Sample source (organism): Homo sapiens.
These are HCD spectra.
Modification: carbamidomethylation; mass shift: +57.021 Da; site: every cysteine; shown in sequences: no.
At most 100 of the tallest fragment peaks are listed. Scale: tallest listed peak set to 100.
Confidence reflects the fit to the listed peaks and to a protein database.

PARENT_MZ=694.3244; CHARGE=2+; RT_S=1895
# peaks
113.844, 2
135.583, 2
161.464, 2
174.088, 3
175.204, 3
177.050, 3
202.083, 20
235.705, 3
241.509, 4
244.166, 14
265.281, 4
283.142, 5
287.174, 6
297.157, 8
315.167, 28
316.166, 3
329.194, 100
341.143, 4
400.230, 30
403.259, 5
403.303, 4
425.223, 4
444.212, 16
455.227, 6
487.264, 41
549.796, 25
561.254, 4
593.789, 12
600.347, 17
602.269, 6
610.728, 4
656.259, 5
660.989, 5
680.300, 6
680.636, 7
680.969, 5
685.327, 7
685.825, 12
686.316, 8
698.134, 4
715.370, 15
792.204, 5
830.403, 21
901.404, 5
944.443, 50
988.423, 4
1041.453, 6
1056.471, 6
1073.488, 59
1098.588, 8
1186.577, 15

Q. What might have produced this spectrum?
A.
1) NSLENDDLSAPGR, 99%

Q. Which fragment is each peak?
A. y3 = 329.194 | y4 = 400.230 | y5 = 487.264 | y6 = 600.347 | y7 = 715.370 | y8 = 830.403 | y9 = 944.443 | y10 = 1073.488 | y11 = 1186.577 | y11++ = 593.789 | b2 = 202.083 | b3 = 315.167 | b4 = 444.212 | b9 = 988.423 | y10-NH3 = 1056.471 | b3-H2O = 297.157 | b6-NH3 = 656.259 | b10-H2O = 1041.453 | a2 = 174.088 | a3 = 287.174 | prec-H2O++ = 685.327

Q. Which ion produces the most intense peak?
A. Peak at m/z 329.194, assigned y3: the last 3 residues (PGR), charge 1+.

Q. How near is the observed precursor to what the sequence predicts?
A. Error in ppm: -2.4 (calculated m/z 694.3260).